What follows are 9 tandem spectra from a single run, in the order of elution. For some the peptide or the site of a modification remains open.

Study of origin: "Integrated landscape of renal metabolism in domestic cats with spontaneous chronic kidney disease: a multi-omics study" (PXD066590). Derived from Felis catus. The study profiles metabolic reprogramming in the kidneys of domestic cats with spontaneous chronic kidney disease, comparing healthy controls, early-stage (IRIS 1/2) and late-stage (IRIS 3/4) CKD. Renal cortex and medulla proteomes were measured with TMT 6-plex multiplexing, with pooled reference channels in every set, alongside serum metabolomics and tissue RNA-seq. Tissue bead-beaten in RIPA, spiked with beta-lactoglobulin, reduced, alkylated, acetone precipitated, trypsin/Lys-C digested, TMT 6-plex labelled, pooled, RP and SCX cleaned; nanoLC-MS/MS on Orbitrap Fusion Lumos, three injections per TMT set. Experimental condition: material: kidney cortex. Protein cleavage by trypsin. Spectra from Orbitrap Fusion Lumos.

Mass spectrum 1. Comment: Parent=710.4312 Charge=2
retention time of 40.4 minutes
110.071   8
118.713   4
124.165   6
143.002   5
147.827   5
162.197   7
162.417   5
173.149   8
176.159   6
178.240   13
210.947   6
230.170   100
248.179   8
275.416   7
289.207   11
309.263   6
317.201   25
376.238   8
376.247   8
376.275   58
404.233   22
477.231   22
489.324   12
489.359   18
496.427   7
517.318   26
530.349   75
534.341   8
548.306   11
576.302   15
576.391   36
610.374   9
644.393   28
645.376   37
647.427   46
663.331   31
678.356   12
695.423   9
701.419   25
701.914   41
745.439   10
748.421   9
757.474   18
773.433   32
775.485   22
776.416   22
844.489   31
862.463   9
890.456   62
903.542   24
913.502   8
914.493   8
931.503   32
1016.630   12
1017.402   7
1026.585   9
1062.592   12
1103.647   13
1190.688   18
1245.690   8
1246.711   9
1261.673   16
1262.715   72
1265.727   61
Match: none found
Seems to contain ions of: (tmt)-SC(cam)VSLNPGK(tmt) (2+), giving y1+ at 376.28, b2+ at 477.23, y3+ at 530.35, b3+ at 576.30, y4+ at 644.39, b4+ at 663.33, y5+ at 757.47, b5+ at 776.42, b6+ at 890.46

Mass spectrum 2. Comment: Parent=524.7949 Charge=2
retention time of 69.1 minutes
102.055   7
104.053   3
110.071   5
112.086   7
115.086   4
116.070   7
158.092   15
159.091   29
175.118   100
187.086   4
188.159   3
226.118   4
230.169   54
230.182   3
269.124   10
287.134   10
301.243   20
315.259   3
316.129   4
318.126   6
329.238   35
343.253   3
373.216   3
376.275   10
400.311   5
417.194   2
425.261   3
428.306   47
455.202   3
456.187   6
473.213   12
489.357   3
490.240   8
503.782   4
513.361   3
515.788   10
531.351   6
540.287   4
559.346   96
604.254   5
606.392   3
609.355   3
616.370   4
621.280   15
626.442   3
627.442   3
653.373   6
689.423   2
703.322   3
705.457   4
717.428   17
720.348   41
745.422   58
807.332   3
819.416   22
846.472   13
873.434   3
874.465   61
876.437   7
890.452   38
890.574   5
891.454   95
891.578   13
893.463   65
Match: not identified

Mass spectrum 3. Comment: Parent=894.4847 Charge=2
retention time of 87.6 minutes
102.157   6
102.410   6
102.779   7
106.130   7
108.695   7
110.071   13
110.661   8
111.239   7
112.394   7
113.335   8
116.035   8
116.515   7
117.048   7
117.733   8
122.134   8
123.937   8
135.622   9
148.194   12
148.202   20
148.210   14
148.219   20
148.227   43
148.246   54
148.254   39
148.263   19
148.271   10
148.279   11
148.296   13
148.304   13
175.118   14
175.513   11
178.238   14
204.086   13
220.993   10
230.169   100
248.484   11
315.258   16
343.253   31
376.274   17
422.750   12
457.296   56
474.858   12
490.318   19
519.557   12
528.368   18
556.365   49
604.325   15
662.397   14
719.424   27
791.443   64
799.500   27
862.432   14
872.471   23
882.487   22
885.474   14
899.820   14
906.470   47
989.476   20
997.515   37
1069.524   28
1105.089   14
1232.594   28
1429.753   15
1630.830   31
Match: unknown

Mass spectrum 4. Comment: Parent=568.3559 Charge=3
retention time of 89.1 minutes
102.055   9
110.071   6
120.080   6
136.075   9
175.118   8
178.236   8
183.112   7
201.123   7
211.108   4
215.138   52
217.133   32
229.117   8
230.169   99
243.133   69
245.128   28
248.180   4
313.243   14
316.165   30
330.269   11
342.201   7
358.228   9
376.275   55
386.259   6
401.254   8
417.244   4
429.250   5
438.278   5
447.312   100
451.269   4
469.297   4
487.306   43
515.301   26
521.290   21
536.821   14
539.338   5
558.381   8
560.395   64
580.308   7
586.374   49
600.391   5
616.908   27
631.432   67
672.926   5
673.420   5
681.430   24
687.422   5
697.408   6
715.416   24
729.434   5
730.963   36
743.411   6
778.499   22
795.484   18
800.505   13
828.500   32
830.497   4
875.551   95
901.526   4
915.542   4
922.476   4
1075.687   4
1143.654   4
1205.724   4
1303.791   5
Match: unknown

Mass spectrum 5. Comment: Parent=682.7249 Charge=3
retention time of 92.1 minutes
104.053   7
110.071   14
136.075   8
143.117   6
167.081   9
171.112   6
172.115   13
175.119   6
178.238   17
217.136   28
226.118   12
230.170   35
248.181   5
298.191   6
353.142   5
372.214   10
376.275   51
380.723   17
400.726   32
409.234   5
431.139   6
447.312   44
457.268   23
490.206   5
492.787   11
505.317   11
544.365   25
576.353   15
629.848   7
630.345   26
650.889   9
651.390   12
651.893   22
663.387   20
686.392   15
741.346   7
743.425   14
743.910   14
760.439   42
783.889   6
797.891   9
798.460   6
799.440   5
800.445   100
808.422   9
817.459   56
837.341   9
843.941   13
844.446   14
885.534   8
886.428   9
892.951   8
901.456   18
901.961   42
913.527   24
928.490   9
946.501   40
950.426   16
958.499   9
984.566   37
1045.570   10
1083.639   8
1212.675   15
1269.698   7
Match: no reliable match

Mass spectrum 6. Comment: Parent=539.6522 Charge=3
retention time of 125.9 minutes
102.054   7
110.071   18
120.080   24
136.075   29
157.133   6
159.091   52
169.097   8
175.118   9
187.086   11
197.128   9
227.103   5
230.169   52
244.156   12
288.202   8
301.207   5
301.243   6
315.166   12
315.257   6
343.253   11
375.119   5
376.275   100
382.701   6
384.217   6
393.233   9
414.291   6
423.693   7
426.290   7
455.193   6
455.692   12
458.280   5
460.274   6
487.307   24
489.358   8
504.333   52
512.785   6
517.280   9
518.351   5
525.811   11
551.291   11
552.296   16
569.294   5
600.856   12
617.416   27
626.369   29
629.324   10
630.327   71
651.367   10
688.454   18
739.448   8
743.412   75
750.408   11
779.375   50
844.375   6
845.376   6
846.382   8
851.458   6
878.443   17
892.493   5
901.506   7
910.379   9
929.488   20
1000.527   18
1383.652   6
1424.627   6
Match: (tmt)-VEGDIWALQK(tmt), 98%
Assigned peaks: y1+ at 376.28, b5+ at 743.41, b4+ at 630.33, tag ion at 230.17, y2+ at 504.33, Imm-W at 159.09, y3+ at 617.42, a3+ at 487.31, b6+ at 929.49, y4+ at 688.45, b7+ at 1000.53, y2-NH3++ at 244.16, Imm-E at 102.05, a1+ at 301.24, b2+ at 458.28

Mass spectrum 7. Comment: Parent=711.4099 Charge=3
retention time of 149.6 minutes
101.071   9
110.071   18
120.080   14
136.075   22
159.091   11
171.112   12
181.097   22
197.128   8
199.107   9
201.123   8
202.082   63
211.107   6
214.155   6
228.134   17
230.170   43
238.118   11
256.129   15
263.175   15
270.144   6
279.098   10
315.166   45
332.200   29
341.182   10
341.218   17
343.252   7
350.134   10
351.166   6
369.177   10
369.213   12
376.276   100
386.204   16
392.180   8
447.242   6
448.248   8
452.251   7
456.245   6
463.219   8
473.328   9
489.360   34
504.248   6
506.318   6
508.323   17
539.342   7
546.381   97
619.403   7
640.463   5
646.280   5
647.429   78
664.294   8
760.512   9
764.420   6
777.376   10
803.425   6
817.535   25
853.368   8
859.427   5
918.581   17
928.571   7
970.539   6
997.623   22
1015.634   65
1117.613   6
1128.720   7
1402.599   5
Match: unknown

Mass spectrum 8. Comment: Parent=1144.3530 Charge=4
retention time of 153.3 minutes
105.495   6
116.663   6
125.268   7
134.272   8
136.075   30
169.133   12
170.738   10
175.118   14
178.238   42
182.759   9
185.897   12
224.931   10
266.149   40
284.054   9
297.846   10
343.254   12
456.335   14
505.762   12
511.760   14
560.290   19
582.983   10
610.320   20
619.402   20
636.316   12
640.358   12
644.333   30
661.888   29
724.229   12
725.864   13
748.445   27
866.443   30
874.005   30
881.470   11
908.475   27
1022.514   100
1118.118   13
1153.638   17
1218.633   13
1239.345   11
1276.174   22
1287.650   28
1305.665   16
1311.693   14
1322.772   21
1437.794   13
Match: unidentified

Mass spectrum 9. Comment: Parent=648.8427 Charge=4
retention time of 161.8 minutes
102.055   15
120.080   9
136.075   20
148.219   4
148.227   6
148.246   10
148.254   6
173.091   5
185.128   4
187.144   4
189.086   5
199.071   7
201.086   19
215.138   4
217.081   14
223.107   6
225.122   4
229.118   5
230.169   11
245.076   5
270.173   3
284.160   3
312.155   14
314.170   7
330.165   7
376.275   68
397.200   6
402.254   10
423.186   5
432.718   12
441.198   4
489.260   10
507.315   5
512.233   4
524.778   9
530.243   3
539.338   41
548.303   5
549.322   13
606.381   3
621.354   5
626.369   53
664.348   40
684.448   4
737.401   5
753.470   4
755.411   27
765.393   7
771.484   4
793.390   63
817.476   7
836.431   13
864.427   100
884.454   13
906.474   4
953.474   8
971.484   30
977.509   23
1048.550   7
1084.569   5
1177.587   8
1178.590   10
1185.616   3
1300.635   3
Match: (tmt)-VLLESMVDAAEDLC(cam)PNVMK(tmt), 90%
Assigned peaks: y1+ at 376.28, y6+ at 977.51, Imm-E at 102.06, tag ion at 230.17, y6++ at 489.26, y5+ at 817.48, y2+ at 507.32, b5-H2O+ at 753.47, b5+ at 771.48, b4+ at 684.45, y3+ at 606.38